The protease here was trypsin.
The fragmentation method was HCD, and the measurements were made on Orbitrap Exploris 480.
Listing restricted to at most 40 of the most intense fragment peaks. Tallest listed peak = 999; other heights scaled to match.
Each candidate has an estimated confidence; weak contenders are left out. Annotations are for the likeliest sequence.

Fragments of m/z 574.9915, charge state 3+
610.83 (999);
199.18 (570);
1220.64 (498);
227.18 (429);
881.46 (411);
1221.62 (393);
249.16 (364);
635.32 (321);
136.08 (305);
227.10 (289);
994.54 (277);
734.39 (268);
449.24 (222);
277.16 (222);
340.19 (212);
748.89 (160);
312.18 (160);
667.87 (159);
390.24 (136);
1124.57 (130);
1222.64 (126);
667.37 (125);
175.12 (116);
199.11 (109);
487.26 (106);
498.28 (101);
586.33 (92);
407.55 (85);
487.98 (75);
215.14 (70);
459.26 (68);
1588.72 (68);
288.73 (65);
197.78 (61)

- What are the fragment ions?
  y9(2+) at 610.83, a2 at 199.18, y9 at 1220.64, b2 at 227.18, y6 at 881.46, internal LY-CO at 249.16, y4 at 635.32, immonium Y at 136.08, internal PE at 227.10, y7 at 994.54, y5 at 734.39, y3 at 449.24, internal LY at 277.16, internal LPE at 340.19, y11(2+) at 748.89, y2 at 312.18, y10(2+)+i at 667.87, b3 at 390.24, y10(2+) at 667.37, y1 at 175.12, internal PE-CO at 199.11, internal PELF at 487.26

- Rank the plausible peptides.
  ILYLPELFVWHHR [secure]